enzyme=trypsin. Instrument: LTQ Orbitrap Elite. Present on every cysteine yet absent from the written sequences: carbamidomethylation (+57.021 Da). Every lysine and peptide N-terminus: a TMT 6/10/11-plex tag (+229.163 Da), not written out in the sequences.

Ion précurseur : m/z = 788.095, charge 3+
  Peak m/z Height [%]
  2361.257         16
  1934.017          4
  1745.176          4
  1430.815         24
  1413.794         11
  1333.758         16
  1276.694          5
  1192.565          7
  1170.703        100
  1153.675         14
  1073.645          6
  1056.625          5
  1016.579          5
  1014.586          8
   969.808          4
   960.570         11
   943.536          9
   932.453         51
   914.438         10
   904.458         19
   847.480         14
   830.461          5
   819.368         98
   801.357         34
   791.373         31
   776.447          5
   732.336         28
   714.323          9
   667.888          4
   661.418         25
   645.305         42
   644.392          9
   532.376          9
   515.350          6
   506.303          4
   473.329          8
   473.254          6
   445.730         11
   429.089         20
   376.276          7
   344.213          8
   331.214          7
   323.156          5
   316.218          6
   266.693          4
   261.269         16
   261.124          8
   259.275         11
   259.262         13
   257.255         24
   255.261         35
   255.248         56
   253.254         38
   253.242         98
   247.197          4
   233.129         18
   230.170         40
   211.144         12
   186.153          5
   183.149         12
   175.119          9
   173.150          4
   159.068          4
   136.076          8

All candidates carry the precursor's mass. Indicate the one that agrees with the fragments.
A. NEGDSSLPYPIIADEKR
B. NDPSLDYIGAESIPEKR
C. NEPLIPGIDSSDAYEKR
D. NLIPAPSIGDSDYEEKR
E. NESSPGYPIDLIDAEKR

Answer: A (NEGDSSLPYPIIADEKR). Ion types: b and y; matched: 19 for A, 6 for B, 7 for C, 6 for D and 10 for E.

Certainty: high, 99%
What each peak is:
m/z 1170.703: y8+
m/z 819.368: b6+
m/z 932.453: b7+
m/z 645.305: b4+
m/z 230.170: whole tag
m/z 801.357: b6-H2O+
m/z 791.373: a6+
m/z 732.336: b5+
m/z 661.418: y3+
m/z 1430.815: y10+
m/z 904.458: a7+
m/z 233.129: internal PY-CO
m/z 1333.758: y9+
m/z 847.480: y5+
m/z 1153.675: y8-NH3+
m/z 183.149: internal LP-CO
m/z 211.144: internal LP
m/z 960.570: y6+
m/z 1413.794: y10-NH3+
m/z 914.438: b7-H2O+
m/z 644.392: y3-NH3+
m/z 532.376: y2+
m/z 714.323: b5-H2O+
m/z 175.119: y1+
m/z 943.536: y6-NH3+
m/z 261.124: internal PY
m/z 344.213: b1+
m/z 136.076: immonium Y
m/z 1192.565: b9+
m/z 331.214: y3++
m/z 1073.645: y7+
m/z 473.254: b2+
m/z 515.350: y2-NH3+
m/z 316.218: a1+
m/z 776.447: y4+
m/z 830.461: y5-NH3+
m/z 1056.625: y7-NH3+
m/z 266.693: y2++